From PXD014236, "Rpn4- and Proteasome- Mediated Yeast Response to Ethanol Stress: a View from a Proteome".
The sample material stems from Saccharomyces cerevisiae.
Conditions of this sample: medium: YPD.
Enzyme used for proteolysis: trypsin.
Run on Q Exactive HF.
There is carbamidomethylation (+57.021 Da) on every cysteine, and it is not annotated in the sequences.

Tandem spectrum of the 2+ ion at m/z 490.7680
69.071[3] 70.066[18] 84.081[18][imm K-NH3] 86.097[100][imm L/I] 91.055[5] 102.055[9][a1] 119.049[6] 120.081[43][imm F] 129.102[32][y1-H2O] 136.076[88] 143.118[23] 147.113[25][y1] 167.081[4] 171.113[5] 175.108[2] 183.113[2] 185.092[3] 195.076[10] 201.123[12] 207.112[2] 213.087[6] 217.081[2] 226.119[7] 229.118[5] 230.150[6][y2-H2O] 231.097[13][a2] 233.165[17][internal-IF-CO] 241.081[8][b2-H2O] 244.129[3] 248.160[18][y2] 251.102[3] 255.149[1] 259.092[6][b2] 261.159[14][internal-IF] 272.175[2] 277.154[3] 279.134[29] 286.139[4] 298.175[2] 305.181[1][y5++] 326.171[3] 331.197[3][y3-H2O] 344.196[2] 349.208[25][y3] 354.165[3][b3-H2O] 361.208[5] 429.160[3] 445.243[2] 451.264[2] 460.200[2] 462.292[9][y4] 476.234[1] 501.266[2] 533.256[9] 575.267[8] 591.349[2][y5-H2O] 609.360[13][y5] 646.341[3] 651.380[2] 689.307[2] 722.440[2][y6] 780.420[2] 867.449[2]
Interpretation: EEIFITTK
Conf.: very high
Also possible: -
Precursor mass error: -1.2 ppm
Matched intensity: 55%
Bond coverage: 6 of 7
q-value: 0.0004
Source protein: Aldehyde reductase YPR1 (YPR1, Q12458)
Residues: 74-81
Order not shown by the fragments: none